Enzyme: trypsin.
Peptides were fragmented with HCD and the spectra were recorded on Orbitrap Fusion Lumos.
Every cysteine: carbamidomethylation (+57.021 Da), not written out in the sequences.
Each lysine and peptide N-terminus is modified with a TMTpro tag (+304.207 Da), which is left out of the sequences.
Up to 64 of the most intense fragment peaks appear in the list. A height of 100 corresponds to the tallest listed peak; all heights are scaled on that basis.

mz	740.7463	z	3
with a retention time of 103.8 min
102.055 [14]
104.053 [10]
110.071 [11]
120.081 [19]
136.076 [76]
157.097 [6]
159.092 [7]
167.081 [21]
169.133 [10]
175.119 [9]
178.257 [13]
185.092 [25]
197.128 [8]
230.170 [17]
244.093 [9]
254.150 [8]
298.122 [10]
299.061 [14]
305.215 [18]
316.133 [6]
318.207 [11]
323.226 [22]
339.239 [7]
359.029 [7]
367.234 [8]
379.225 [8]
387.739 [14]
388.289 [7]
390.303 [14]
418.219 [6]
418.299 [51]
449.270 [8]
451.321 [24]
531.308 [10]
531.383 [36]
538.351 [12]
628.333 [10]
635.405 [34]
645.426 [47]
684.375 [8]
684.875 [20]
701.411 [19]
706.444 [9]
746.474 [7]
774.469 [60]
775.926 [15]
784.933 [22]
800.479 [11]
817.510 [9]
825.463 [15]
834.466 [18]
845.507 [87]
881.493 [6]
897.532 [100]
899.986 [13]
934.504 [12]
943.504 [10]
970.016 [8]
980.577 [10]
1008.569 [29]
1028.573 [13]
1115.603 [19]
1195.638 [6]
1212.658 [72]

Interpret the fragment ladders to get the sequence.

Neutral mass 2219.217 Da (precursor m/z 740.7463, 3+).

Take water plus a proton (19.018) as the start and read the y series from the C-terminus:
y1 175.119: +156.101 = R
y3 418.219: +243.100 = perhaps D + Q, or E + N, or G + W (order unknown)
y4 531.308: +113.089 = L/I
y6 701.411: +170.103 = perhaps A + V, or G + L/I (order unknown)
y7 800.479: +99.068 = V
y8 897.532: +97.053 = P
y9 1028.573: +131.041 = M
y10 1115.603: +87.030 = S
y11 1212.658: +97.055 = P
Step from the final y ion to the whole peptide (MH+): 1007.57 = an unread stretch

b series, N-terminal residue first, counted from a proton (1.007):
b1 418.299: +417.292 = L/I with the terminal +304.21
b2 531.383: +113.084 = L/I
b3 645.426: +114.043 = N
b4 774.469: +129.043 = E
b5 845.507: +71.038 = A
b6 1008.569: +163.062 = Y

Combined: LLNEAYPSMPV(170.103 Da)L(243.100 Da)R. These steps give only the mass of each gap. Mass does not tell L from I, so L stands for either.

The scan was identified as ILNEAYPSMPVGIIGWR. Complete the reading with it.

The gap of 170.103 is GI, calculated 170.106.
The gap of 243.100 is GW, calculated 243.101.
Total: 2219.210 Da calculated, 2219.217 Da from the precursor.

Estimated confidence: 99%
Ion assignments: 897.53 y8, 845.51 b5, 136.08 Imm-Y, 1212.66 y11, 774.47 b4, 418.30 b1, 645.43 b3, 531.38 b2, 1008.57 b6, 185.09 int PS, 167.08 int PS-H2O, 701.41 y6, 1115.60 y10, 305.22 cleaved tag, 390.30 a1, 102.06 Imm-E, 1028.57 y9, 800.48 y7, 980.58 a6, 104.05 Imm-M, 298.12 int PSM-H2O, 531.31 y4, 169.13 int PV-CO, 175.12 y1, 244.09 int NE, 817.51 a5, 254.15 int PVG, 449.27 y8^2, 367.23 int PVGI, 197.13 int PV, 746.47 a4, 159.09 Imm-W, 1195.64 y11-NH3, 157.10 int VG, 418.22 y3, 316.13 int PSM